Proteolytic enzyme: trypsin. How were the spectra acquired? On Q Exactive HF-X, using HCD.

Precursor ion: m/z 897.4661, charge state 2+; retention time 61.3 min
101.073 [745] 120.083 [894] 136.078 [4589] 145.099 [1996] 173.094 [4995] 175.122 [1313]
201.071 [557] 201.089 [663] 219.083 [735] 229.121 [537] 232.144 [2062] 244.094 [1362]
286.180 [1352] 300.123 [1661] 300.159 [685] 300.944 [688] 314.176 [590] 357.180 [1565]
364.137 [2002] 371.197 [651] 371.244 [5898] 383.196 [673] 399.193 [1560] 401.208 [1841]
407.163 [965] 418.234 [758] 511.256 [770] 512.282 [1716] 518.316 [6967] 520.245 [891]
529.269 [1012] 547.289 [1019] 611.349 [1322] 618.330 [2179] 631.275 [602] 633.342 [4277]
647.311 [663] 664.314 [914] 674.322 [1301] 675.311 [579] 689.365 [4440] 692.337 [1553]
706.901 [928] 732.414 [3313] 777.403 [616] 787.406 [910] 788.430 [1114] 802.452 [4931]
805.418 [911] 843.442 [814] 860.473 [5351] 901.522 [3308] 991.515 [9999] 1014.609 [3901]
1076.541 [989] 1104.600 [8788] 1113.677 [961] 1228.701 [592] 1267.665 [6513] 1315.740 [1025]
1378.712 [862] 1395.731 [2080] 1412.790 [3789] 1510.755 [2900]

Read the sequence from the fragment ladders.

Taking the precursor at m/z 897.4661 with its charge of 2+, we get a neutral mass of 1792.918 Da.

y series, read from the C-terminus, starting from water plus a proton (19.018):
y1 175.122: +156.104 = R
y2 232.144: +57.022 = G
y ion 547.289: +315.145 = a gap that this step does not resolve
y ion 618.330: +71.041 = A
y ion 689.365: +71.035 = A
y ion 802.452: +113.087 = L/I
y ion 901.522: +99.070 = V
y ion 1014.609: +113.087 = L/I
y ion 1113.677: +99.068 = V
y ion 1228.701: +115.024 = D
y ion 1315.740: +87.039 = S
y ion 1412.790: +97.050 = P
What is left from the last y ion to MH+: 381.13 = a gap that this step does not resolve

So far the sequence reads {381.13}PSDVLVLAA{315.145}GR, with masses in place of the unread parts. Leu and Ile weigh the same, so both are written L.

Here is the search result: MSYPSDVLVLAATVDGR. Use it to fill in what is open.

Gap 381.13 -> MSY (381.136)
Gap 315.145 -> TVD (315.143)
Calculated mass 1792.903 Da; observed 1792.918 Da.

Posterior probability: 90%
Labelled peaks: 802.452 [y8], 136.078 [imm Y], 689.365 [y7], 1014.609 [y10], 1412.790 [y14], 901.522 [y9], 618.330 [y6], 232.144 [y2], 364.137 [b3-H2O], 512.282 [internal PSDVL], 300.123 [internal PSD], 399.193 [internal PSDV], 611.349 [internal PSDVLV], 175.122 [y1], 788.430 [y15^2], 1315.740 [y13], 547.289 [y5], 1113.677 [y11], 706.901 [y14^2], 219.083 [b2], 1228.701 [y12], 201.071 [b2-H2O]